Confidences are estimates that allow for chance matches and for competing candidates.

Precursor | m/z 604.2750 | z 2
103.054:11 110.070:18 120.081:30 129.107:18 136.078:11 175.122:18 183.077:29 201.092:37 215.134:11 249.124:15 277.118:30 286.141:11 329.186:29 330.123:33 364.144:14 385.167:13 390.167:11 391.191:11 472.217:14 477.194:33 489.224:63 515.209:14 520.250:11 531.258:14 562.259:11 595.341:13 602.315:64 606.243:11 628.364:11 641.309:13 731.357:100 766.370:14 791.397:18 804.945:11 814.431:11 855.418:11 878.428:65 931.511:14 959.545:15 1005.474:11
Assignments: 120.081: imm. F, 175.122: y_1, 183.077: b_2-H2O, 201.092: b_2, 477.194: b_4, 489.224: y_4, 602.315: y_5, 606.243: b_5, 731.357: y_6, 878.428: y_7
Candidate peptides:
- (ac)-SAEFELC(cam)PGR, probability 99%
Mods: acetylation on the N-terminus and carbamidomethylation on C7
Error: +1.3 ppm
Explained intensity: 50%
Bonds covered: 6 of 9
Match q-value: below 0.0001
Neutral mass: 1206.535 Da
Residues the ladder does not order: S1-A2, C7-G9

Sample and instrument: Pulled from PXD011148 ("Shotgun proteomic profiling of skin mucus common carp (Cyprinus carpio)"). The material is from Cyprinus carpio. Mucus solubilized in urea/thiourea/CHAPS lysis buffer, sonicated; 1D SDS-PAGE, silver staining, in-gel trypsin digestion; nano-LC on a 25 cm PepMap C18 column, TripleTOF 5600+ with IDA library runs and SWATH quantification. Sample details: material: skin mucus; treatment: Ichthyophthirius multifiliis exposure by cohabitation; time: 1 day post-exposure; group: exposed 1 day. Proteins were subjected to digestion with trypsin. Tandem mass spectra were obtained on TripleTOF 5600.